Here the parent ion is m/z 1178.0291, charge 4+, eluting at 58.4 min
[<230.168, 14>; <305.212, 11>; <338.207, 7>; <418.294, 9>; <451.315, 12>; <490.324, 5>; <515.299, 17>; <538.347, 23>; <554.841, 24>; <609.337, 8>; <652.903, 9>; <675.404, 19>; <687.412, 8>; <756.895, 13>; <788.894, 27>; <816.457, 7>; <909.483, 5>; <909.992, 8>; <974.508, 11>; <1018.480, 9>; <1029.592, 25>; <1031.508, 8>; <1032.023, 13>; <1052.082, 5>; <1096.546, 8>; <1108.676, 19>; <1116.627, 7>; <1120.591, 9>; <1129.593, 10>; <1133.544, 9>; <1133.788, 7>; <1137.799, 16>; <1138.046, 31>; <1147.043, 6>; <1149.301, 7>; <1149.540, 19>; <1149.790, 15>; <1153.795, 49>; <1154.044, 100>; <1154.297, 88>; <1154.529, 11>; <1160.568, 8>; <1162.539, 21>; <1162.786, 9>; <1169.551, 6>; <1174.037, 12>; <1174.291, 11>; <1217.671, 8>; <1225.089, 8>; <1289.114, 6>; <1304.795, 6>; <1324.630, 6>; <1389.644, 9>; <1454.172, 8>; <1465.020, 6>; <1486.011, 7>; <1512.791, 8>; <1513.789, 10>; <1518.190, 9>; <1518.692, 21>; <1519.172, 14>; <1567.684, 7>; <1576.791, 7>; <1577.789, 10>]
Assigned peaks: 451.315 y1; 538.347 y2; 675.404 y3; 338.207 y3²⁺; 1029.592 y7; 515.299 y7²⁺; 1116.627 y8; 1217.671 y9; 609.337 y9²⁺; 1576.791 y12; 788.894 y12²⁺; 418.294 b1; 490.324 b3²⁺; 1108.676 b4; 554.841 b4²⁺; 1304.795 b6; 652.903 b6²⁺; 1512.791 y12-CH4SO; 756.895 y12-CH4SO²⁺; 687.412 b7-H3PO4²⁺; 816.457 b9-H3PO4²⁺; 909.483 b11-H3PO4²⁺; 1160.568 b15-H3PO4²⁺; 1289.114 b17-H3PO4²⁺; 1324.630 b18-H3PO4²⁺; 1518.190 b21-H3PO4²⁺; 305.212 cleaved tag; 909.992 b11-H3PO4²⁺ 13C; 1513.789 y12-CH4SO 13C; 1518.692 b21-H3PO4²⁺ 13C; 1577.789 y12 13C
Candidate peptides:
1. (+304.21)-IK(+304.21)EEPVS(+79.97)EEGEEDEEQEAEEEPM(+15.99)DTSPSGLHSK(+304.21) (confident, 99%)
Modified residues: a TMTpro tag on the N-terminus, a TMTpro tag on K2, phosphorylation on S7, oxidation on M23 and a TMTpro tag on K33; Chemical formula: C175[13C]21H310N41[15N]6O81PS; Calculated monoisotopic mass: 4708.1568 Da; Error: -14.8 ppm; Intensity explained: 39%; Protein: DNA-directed RNA polymerase III subunit RPC5 (POLR3E, Q9NVU0); Residues: 497-529; Precursor neutral mass: 4708.087 Da; Residues whose order the peaks leave open: K2-E3, P5-V6, S7-E21, P22-D24, P27-L30

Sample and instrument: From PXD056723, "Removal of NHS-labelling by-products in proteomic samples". Species in the dataset: Homo sapiens and Bos taurus. enzyme=trypsin. Instrument: Orbitrap Ascend, HCD.